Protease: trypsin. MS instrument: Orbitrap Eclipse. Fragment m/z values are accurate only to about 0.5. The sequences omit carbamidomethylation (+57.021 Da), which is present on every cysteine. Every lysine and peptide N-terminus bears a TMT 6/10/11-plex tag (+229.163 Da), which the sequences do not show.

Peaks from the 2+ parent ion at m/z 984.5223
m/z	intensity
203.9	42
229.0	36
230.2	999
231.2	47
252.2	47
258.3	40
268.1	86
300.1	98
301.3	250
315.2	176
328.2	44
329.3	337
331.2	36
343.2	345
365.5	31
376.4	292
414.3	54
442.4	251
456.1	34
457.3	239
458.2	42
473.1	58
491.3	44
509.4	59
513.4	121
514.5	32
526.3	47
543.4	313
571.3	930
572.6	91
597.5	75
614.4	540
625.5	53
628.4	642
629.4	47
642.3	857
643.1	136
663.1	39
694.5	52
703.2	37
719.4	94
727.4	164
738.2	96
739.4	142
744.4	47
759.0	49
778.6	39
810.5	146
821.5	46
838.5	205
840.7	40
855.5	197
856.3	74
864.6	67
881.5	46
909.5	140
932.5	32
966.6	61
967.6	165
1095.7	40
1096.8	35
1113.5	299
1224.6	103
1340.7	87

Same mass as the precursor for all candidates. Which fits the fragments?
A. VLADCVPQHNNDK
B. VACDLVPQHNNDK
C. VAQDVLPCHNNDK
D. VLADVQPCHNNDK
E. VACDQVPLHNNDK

Chosen: D (VLADVQPCHNNDK). The b and y ions that match come to 11 for A, 7 for B, 11 for C, 13 for D and 7 for E.

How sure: secure, 99%
Peak annotations:
628.4: b(4)
329.3: b(1)
1113.5: y(7)
376.4: y(1)
442.4: b(2)
301.3: a(1)
838.5: b(6)-NH3 or y(5)-H2O
855.5: b(6)
727.4: b(5)
739.4: b(11)^2+
513.4: b(3)
1224.6: y(8)-NH3
719.4: y(4)
1340.7: y(9)
414.3: a(2)
629.4: b(4) isotope
491.3: y(2)
514.5: b(3) isotope